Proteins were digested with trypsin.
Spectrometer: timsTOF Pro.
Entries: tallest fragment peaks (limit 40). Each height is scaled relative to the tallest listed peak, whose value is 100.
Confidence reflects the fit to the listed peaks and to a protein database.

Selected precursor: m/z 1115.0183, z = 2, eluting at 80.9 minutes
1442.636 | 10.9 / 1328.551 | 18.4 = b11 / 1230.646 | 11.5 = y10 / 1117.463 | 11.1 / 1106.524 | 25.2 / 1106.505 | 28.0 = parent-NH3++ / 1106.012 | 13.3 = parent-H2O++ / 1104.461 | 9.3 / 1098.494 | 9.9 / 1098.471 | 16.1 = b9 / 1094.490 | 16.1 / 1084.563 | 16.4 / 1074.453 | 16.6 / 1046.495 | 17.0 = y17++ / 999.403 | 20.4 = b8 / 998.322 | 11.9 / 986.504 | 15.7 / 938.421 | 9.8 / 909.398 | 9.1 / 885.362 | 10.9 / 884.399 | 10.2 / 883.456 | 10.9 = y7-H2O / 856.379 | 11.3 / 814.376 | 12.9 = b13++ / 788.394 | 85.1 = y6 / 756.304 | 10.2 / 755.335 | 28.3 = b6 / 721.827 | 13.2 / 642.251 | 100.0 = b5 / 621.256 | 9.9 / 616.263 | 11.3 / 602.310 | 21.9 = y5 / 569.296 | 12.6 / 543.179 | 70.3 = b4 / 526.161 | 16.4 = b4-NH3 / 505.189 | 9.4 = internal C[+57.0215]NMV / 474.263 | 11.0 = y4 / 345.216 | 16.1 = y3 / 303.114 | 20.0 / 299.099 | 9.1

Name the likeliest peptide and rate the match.
HC[+57.0215]NMVLEDVTELWQETPK
ID confidence: almost certain

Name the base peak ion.
Ion: b5. m/z: 642.251. Corresponds to the first 5 residues (HCNMV), charge 1+.

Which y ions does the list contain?
y3, y4, y5, y6, y10 and y17.

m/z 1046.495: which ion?
m/z 1046.495: y17++, the last 17 residues (CNMVLEDVTELWQETPK), charge 2+.

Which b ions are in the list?
b4, b5, b6, b8, b9, b11 and b13.